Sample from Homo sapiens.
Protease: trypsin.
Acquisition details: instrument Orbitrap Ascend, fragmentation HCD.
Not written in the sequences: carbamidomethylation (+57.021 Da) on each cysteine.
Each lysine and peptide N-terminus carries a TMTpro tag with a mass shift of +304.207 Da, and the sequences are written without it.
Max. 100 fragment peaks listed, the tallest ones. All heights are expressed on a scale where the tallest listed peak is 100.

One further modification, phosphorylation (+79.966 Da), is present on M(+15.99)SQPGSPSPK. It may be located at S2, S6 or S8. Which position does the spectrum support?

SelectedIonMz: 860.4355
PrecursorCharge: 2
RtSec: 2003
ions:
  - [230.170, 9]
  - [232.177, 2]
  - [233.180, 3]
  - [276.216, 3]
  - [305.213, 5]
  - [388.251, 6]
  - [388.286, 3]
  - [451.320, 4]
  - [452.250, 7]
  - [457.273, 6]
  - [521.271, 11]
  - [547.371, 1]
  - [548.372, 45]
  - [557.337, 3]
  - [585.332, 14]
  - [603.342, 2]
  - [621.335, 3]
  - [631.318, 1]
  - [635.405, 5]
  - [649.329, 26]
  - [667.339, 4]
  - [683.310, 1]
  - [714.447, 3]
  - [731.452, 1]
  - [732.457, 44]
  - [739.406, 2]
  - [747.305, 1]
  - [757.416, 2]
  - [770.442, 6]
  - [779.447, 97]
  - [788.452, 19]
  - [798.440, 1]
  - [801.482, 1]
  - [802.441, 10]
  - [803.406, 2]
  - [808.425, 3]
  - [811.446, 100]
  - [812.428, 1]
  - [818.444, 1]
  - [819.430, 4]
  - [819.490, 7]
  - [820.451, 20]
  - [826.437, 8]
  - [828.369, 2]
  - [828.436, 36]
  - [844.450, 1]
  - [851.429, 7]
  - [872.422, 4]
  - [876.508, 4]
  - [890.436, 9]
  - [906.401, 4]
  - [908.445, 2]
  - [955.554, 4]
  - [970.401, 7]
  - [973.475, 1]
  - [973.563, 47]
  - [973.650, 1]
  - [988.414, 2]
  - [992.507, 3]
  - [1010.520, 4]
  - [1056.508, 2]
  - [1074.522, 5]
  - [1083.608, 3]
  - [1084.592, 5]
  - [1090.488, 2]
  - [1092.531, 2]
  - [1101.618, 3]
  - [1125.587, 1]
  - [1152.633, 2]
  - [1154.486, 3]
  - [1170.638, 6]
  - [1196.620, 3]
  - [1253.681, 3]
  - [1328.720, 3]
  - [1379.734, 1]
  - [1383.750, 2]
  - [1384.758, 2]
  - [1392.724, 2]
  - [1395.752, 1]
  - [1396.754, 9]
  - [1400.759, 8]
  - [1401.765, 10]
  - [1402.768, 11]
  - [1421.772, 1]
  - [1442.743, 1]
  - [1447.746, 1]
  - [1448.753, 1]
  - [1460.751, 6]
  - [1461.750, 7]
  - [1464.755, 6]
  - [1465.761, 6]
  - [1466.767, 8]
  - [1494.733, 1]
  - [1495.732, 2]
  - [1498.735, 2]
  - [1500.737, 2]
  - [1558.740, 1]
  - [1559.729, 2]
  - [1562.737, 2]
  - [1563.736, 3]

S2 fits y5 at 819.490, y6 at 876.508 and y7 at 973.563; the alternative, S6, fails to. Ion(s) y4 at 732.457, y5 at 819.490 and y7 at 973.563: match for S2, no match for S8. Position of the modification: S2. Written out: M(+15.99)S(+79.97)QPGSPSPK.

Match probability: 99%
Peaks accounted for:
305.213  intact tag
451.320  y1
452.250  b1
521.271  b2-98
548.372  y2
635.405  y3
649.329  b3-98
683.310  b3-64
714.447  y4-18
732.457  y4
747.305  b3
801.482  y5-18
803.406  b5-98
811.446  p-98(2+)
819.490  y5
828.436  p-64(2+)
851.429  p-18(2+)
876.508  y6
890.436  b6-98
955.554  y7-18
970.401  b6-18
973.563  y7
988.414  b6
1074.522  b8-98
1083.608  y8-18
1084.592  y8-17
1101.618  y8
1154.486  b8-18
1170.638  y9-98